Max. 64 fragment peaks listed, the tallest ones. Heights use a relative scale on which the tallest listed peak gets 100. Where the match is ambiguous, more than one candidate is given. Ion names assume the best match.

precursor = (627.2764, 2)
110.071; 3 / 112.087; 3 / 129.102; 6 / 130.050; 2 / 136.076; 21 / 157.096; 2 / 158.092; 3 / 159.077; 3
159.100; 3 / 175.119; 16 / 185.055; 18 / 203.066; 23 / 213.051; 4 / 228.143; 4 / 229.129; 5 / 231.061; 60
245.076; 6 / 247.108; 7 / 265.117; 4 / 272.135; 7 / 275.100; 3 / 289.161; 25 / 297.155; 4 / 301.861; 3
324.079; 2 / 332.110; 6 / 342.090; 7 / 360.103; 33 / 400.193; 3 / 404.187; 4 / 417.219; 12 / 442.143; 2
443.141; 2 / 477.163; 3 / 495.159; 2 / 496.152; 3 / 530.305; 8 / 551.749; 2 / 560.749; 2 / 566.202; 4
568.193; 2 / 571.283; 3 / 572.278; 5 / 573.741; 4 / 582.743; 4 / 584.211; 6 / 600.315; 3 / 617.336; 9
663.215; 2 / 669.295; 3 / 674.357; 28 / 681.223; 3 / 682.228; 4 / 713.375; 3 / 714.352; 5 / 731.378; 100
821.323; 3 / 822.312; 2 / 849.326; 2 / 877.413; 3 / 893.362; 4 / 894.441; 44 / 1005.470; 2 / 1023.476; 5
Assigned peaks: 175.119 -> y1 | 289.161 -> y2 | 417.219 -> y3 | 530.305 -> y4 | 617.336 -> y5 | 674.357 -> y6 | 731.378 -> y7 | 894.441 -> y8 | 1023.476 -> y9 | 231.061 -> b2 | 360.103 -> b3 | 158.092 -> y1-NH3 | 272.135 -> y2-NH3 | 400.193 -> y3-NH3 | 714.352 -> y7-NH3 | 877.413 -> y8-NH3 | 1005.470 -> y9-H2O | 560.749 -> y10-H2O++ | 213.051 -> b2-H2O | 342.090 -> b3-H2O | 203.066 -> a2 | 332.110 -> a3 | 245.076 -> int DE | 112.087 -> Imm-R-NH3 | 136.076 -> Imm-Y
ID: DDEYGGSLQNR
Estimated probability: 99%
PTMs: none
Monoisotopic mass: 1252.5320 Da
Error: +5.0 ppm
Order not shown by the fragments: none

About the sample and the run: Protease: trypsin. How were the spectra acquired? On Q Exactive, using HCD.